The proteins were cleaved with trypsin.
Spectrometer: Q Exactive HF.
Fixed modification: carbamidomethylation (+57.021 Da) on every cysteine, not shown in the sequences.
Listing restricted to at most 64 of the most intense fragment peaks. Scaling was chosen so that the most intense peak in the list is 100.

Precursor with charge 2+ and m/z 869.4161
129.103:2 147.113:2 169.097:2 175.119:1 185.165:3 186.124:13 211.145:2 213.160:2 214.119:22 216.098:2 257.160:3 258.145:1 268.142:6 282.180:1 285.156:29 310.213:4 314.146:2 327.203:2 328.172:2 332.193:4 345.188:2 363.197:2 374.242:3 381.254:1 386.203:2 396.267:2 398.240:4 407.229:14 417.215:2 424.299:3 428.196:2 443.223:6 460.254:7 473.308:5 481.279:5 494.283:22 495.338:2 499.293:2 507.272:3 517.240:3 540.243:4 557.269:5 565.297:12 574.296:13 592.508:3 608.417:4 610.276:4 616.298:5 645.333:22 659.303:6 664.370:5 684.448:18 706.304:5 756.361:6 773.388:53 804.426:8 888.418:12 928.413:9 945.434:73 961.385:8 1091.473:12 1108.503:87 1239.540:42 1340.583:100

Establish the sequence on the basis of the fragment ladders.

Precursor record: m/z 869.4161 | charge 2+ | neutral mass 1736.818 Da.

The y ions, taken from the C-terminus, build up from water plus a proton (19.018):
y1 147.113: +128.095 = K
y3 332.193: +185.080 = a mass that would fit A + N, or G + Q
y4 460.254: +128.061 = Q
y5 574.296: +114.042 = N
y6 645.333: +71.037 = A
y? 773.388: +128.055 = a mass that would fit Q, or A + G
y? 888.418: +115.030 = D
y? 945.434: +57.016 = G
y? 1108.503: +163.069 = Y
y? 1239.540: +131.037 = M
y? 1340.583: +101.043 = T
MH+ - last y ion: 397.24 = a gap (residues unknown)

b fragments, read from the N-terminus, starting with one proton (1.007):
b2 214.119: +213.112 = a mass that would fit G + R, or N + V
b3 285.156: +71.037 = A
b4 398.240: +113.084 = L/I
b5 499.293: +101.053 = T

Putting the steps together: [213.112]ALTMYGD[128.055]ANQ[185.080]K. This is not a full sequence. L stands for leucine or isoleucine, which have the same mass.

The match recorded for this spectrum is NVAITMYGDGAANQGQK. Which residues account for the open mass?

NV weighs 213.111, for the gap of 213.112.
GA weighs 128.059, for the gap of 128.055.
GQ weighs 185.080, for the gap of 185.080.
Total: 1736.815 Da calculated, 1736.818 Da from the precursor.

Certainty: 0.99
Peak labels:
  129.103 y1-H2O
  147.113 y1
  186.124 a2
  214.119 b2
  257.160 a3
  258.145 y2-NH3
  285.156 b3
  314.146 internal ANQ
  332.193 y3
  398.240 b4
  417.215 internal AITM
  443.223 y4-NH3
  460.254 y4
  481.279 b5-H2O
  499.293 b5
  557.269 y5-NH3
  574.296 y5
  645.333 y6
  756.361 y8-NH3
  773.388 y8
  888.418 y9
  928.413 y10-NH3
  945.434 y10
  1091.473 y11-NH3
  1108.503 y11
  1239.540 y12
  1340.583 y13